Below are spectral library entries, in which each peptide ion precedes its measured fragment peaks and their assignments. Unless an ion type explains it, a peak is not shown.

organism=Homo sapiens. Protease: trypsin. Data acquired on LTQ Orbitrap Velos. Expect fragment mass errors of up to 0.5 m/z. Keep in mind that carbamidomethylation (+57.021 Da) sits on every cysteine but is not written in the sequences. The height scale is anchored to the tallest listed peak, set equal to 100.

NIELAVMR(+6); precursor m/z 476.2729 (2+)
181.2 | 2% [y1+]
200.1 | 27% [a2+]
211.1 | 2% [b2-NH3+]
228.1 | 24% [b2+]
312.2 | 5% [y2+]
357.2 | 13% [b3+]
411.3 | 10% [y3+]
419.3 | 7% [y7++]
467.0 | 40% [p-H2O++]
482.3 | 7% [y4+]
541.3 | 6% [b5+]
595.4 | 20% [y5+]
596.5 | 8% [y5+ 13C]
640.4 | 5% [b6+]
706.4 | 3% [y6-H2O+]
724.4 | 100% [y6+]
771.4 | 2% [b7+]
Est. probability: 0.99

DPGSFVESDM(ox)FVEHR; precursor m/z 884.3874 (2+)
312.1 | 3% [y2+]
441.2 | 4% [y3+]
486.2 | 3% [b5-H2O+]
504.2 | 2% [b5+]
540.2 | 3% [y4+]
603.3 | 5% [b6+]
706.4 | 4% [y11++]
778.4 | 17% [y13++]
826.9 | 100% [y14++]
875.1 | 21% [p-H2O++]
934.3 | 5% [b9+]
949.4 | 5% [y7+]
1036.4 | 11% [y8+]
1081.3 | 5% [b10+]
1165.4 | 12% [y9+]
1264.4 | 6% [y10+]
1265.4 | 2% [y10+ 13C]
1327.5 | 3% [b12+]
1328.5 | 2% [b12+ 13C]
1456.5 | 2% [b13+]
Est. probability: 0.99

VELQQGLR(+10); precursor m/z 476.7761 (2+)
185.1 | 6% [y1+]
201.0 | 14% [a2+]
229.0 | 36% [b2+]
242.1 | 5% [y4++]
298.2 | 2% [y2+]
342.1 | 11% [b3+]
355.2 | 19% [y3+]
362.6 | 28% [y6++]
427.3 | 28% [y7++]
467.4 | 53% [p-H2O++]
483.2 | 13% [y4+]
598.2 | 8% [b5+]
611.2 | 36% [y5+]
724.3 | 100% [y6+]
768.3 | 8% [b7+]
853.3 | 7% [y7+]
Est. probability: 0.99

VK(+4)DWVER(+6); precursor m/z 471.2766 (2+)
181.0 | 3% [y1+]
232.1 | 8% [b2+]
310.1 | 3% [y2+]
347.1 | 6% [b3+]
409.2 | 6% [y3+]
421.7 | 41% [y6++]
462.4 | 29% [p-H2O++]
533.3 | 2% [b4+]
595.2 | 18% [y4+]
596.3 | 4% [y4+ 13C]
632.3 | 1% [b5+]
710.3 | 100% [y5+]
711.2 | 25% [y5+ 13C]
761.3 | 3% [b6+]
762.3 | 1% [b6+ 13C]
Est. probability: 0.99